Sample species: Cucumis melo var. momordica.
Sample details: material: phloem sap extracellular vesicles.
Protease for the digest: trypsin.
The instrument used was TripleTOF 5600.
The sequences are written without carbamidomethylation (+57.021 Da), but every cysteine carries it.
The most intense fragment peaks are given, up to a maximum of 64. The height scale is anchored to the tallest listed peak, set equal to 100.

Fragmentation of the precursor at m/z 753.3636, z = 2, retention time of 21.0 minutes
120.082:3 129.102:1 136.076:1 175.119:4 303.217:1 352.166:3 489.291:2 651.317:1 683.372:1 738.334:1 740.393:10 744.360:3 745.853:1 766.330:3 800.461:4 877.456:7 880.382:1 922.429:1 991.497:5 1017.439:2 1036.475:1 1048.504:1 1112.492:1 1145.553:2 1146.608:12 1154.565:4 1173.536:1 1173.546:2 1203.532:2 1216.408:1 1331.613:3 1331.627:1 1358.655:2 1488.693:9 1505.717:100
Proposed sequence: FGFYNHGGHWKR
Match probability: 0.99
Close rivals: none close
Mods: none; Backbone bonds with an ion: 11 of 11; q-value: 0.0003; Precursor neutral mass: 1504.713 Da
Peak annotations:
120.082 3 immonium F
129.102 1 n/a
136.076 1 immonium Y
175.119 4 y1
303.217 1 y2
352.166 3 b3
489.291 2 y3
651.317 1 y10²⁺
683.372 1 y5
738.334 1 a6
740.393 10 y6
744.360 3 prec-H2O²⁺
745.853 1 n/a
766.330 3 b6
800.461 4 n/a
877.456 7 y7
880.382 1 b8
922.429 1 n/a
991.497 5 y8
1017.439 2 b9
1036.475 1 n/a
1048.504 1 n/a
1112.492 1 n/a
1145.553 2 n/a
1146.608 12 n/a
1154.565 4 y9
1173.536 1 n/a
1173.546 2 n/a
1203.532 2 b10
1216.408 1 n/a
1331.613 3 b11
1331.627 1 n/a
1358.655 2 y11
1488.693 9 n/a
1505.717 100 prec